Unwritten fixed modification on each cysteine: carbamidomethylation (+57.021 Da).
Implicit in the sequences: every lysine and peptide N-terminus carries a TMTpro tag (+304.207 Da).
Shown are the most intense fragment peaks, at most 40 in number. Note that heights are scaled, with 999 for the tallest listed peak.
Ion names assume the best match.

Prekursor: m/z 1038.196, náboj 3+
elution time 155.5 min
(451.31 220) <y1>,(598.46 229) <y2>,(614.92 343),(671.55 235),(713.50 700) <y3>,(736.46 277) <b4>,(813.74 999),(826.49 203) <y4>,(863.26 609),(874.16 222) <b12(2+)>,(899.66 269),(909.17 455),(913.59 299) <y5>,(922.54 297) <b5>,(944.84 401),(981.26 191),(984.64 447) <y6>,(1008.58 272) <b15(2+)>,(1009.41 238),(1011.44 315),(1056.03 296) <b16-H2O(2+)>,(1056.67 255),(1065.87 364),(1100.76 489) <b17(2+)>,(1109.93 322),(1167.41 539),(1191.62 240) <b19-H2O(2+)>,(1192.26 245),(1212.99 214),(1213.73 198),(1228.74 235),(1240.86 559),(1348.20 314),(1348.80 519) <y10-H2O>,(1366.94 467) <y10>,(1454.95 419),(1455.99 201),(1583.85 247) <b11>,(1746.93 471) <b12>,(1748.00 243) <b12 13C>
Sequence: CSAIWSEDGCIYPATIASIDFK
Reliability: near certain
Calculated monoisotopic mass: 3111.5542 Da
Backbone bonds with an ion: 11 of 21
Organism: Homo sapiens

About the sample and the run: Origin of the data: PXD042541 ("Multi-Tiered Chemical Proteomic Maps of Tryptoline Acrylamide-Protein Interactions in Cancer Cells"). The sample under study is from Homo sapiens. Sample conditions: strain: Ramos; material: cells. Protein cleavage by trypsin. Fragmentation mode: CID. Expect fragment mass errors of up to 0.5 m/z.